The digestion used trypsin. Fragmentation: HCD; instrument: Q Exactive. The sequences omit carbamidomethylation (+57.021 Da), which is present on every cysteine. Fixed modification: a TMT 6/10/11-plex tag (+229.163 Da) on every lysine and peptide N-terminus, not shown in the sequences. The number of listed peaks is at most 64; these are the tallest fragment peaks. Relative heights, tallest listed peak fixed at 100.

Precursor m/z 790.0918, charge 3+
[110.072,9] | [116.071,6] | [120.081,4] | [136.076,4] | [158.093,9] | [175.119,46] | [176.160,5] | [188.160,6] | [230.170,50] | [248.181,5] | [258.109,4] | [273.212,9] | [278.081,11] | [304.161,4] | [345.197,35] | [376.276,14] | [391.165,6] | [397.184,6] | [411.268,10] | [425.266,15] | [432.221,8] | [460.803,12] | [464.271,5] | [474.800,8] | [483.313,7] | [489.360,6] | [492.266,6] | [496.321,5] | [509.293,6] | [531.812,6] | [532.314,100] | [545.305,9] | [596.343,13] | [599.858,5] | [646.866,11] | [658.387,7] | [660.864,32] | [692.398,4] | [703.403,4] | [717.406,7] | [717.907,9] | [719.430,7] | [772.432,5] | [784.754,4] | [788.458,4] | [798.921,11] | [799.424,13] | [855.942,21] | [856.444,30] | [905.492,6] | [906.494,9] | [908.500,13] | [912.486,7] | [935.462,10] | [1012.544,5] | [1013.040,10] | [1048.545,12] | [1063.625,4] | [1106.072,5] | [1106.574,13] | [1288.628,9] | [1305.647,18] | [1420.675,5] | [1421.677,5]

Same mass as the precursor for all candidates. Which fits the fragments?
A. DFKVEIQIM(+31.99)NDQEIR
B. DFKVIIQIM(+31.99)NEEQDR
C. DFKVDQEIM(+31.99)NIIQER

DFKVDQEIM(+31.99)NIIQER, listed as C. b and y ions that find a matching peak: 9 for A, 7 for B and 23 for C.

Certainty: probable, 90%
Labelled peaks:
  175.119 y1
  304.161 y2
  432.221 y3
  545.305 y4
  658.387 y5
  772.432 y6
  935.462 y7
  1048.545 y8
  1305.647 y10
  1420.675 y11
  1012.544 y14++
  345.197 b1
  492.266 b2
  425.266 b3++
  474.800 b4++
  1063.625 b5
  532.314 b5++
  596.343 b6++
  660.864 b7++
  717.406 b8++
  798.921 b9++
  855.942 b10++
  912.486 b11++
  158.093 y1-NH3
  1288.628 y10-NH3
  464.271 a2
  258.109 internal-QE
  278.081 internal-M(+31.99)N
  391.165 internal-IM(+31.99)N
  719.430 internal-FKVD
  120.081 immonium F
  230.170 tag ion
  717.907 b8++ isotope
  799.424 b9++ isotope
  856.444 b10++ isotope
  1013.040 y14++ isotope
  1421.677 y11 isotope